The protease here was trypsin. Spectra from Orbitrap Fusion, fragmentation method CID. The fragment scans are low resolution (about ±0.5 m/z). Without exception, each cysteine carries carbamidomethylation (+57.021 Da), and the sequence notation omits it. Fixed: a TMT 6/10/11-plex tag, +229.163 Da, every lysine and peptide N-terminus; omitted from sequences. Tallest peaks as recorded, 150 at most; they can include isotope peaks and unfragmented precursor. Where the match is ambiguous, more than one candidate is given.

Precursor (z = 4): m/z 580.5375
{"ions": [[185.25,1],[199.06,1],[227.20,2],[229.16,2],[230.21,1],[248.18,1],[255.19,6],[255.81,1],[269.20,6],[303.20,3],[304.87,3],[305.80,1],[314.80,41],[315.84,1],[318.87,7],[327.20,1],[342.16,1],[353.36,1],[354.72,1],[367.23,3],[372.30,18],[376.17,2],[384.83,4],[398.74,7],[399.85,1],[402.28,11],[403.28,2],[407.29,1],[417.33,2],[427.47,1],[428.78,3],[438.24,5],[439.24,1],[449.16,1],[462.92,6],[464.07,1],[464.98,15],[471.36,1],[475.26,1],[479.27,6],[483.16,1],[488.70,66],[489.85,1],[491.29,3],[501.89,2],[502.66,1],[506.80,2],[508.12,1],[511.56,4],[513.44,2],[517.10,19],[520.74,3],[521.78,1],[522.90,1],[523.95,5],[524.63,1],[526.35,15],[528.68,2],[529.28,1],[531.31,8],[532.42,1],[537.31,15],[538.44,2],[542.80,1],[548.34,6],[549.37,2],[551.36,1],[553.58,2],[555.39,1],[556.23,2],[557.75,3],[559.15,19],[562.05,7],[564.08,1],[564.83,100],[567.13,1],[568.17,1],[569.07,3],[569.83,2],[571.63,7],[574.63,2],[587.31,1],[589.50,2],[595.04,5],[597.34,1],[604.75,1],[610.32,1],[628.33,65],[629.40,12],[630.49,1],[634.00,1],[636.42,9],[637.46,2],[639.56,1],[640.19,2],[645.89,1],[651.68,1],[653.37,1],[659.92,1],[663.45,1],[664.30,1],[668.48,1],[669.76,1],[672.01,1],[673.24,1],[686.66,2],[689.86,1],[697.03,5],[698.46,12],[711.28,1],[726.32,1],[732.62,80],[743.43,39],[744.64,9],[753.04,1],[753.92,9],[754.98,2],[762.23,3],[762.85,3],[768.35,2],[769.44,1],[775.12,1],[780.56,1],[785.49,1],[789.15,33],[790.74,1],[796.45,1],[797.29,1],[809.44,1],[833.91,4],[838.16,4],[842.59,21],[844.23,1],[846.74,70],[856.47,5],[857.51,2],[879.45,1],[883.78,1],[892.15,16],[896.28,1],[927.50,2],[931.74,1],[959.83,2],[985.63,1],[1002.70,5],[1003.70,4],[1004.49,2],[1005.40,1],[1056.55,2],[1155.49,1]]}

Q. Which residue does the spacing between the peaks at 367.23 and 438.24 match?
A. The gap amounts to 71.01; the matching residue is alanine (A) at residue mass 71.04.

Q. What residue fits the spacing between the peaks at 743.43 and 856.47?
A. A gap of 113.04 fits leucine or isoleucine (L/I), residue mass 113.08.

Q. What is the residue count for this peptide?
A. Length: 18 residues.

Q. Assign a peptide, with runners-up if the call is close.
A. HAVVCQGCHNAIDPEVQR
Reliability: 0.99

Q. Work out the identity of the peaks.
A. 269.20: b3^2, 303.20: y2, 314.80: y5^2, 318.87: b4^2, 367.23: b1, 372.30: y6^2, 398.74: b5^2, 402.28: y3, 403.28: y3 iso1, 428.78: y7^2, 438.24: b2, 439.24: b2 iso1, 462.92: b6^2, 464.98: b10^3, 488.70: b11^3, 491.29: b7^2, 526.35: b12^3, 531.31: y4, 532.42: y4 iso1, 537.31: b3, 538.44: b3 iso1, 564.83: b13^3, 628.33: y5, 629.40: y5 iso1, 636.42: b4, 637.46: b4 iso1, 697.03: b10^2, 698.46: y12^2, 732.62: b11^2, 743.43: y6, 789.15: b12^2, 842.59: y14^2, 846.74: b13^2, 856.47: y7, 857.51: y7 iso1, 892.15: y15^2

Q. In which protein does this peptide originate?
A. Testin (TES, Q9UGI8), residues 357 to 374.

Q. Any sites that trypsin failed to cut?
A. Zero missed sites.

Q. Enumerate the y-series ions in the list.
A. y2, y3, y4, y5, y6, y7, y12, y14 and y15.

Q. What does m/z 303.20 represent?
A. At m/z 303.20 the ion is y2, which denotes the last 2 residues (QR), charge 1+.